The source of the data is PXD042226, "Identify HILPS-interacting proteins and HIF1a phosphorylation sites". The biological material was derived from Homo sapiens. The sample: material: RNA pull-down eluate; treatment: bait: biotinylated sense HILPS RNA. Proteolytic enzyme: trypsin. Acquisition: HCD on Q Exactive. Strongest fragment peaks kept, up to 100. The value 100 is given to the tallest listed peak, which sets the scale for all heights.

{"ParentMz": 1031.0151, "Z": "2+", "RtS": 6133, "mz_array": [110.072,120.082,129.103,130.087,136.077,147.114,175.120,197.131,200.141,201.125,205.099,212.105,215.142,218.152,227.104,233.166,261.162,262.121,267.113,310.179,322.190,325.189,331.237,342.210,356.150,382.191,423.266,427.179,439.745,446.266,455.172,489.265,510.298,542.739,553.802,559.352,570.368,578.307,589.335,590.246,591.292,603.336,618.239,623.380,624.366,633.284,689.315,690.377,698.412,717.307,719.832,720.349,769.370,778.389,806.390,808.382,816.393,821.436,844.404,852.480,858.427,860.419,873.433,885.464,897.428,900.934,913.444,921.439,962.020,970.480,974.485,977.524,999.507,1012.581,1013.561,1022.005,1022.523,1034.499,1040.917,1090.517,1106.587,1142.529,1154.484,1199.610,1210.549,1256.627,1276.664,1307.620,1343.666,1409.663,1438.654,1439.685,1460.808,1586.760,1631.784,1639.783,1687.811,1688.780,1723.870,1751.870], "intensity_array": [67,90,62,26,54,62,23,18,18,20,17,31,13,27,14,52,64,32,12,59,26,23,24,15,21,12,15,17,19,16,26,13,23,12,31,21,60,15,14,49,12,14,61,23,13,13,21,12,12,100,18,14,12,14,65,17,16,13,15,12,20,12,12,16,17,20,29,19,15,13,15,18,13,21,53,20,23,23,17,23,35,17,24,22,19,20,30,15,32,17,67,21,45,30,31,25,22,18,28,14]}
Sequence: LFLTNESGYYLDISLYK and a sodium ion in place of a proton (+21.982 Da), position not fixed by the fragments (weak, 45%); or LFITNESGYYLDISLYK with a sodium ion in place of a proton (+21.982 Da) (unlocalised) (weak, 45%)
Leucine and isoleucine cannot be told apart here.
Observed mass: 2060.016 Da
Fragment matches for the leading candidate: 120.082 Imm-F, 129.103 y(1)-H2O, 130.087 y(1)-NH3, 136.077 Imm-Y, 147.114 y(1), 233.166 a(2), 261.162 b(2), 310.179 y(2), 423.266 y(3), 510.298 y(4), 589.335 b(5), 591.292 y(9)-H2O^2, 623.380 y(5), 844.404 y(14)^2, 900.934 y(15)^2, 974.485 y(16)^2, 1022.005 precursor-H2O^2, 1022.523 precursor-NH3^2, 1199.610 y(9), 1256.627 y(10), 1343.666 y(11), 1438.654 b(12), 1586.760 y(13), 1687.811 y(14), 1723.870 a(15), 1751.870 b(15)